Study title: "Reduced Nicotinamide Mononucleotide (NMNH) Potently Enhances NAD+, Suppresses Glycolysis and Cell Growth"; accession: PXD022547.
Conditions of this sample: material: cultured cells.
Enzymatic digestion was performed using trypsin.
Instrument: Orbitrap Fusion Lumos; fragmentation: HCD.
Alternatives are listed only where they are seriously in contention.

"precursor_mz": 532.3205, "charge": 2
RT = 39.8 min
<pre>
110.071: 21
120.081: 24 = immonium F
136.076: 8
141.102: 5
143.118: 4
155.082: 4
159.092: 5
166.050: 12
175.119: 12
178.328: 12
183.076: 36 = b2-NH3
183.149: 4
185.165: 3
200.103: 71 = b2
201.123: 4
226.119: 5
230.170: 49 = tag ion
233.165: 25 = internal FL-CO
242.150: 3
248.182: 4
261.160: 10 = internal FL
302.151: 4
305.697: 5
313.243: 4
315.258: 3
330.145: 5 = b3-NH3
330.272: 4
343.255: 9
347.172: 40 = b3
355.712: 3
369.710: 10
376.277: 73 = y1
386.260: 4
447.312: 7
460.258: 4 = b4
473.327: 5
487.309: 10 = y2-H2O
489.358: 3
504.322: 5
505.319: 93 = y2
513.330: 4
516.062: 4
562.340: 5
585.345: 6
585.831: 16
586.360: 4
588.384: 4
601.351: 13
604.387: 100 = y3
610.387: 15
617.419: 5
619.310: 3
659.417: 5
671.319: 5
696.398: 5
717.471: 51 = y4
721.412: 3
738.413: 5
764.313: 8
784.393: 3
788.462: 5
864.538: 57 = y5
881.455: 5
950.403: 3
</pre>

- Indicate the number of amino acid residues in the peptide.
  7 amino acid residues.

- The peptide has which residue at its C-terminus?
  Lysine [K].

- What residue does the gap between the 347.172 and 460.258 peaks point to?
  The interval measures 113.086 and matches leucine or isoleucine (L/I), residue mass 113.084.

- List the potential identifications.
  1. AQFLVEK[TMT6plex] (confidence 98%)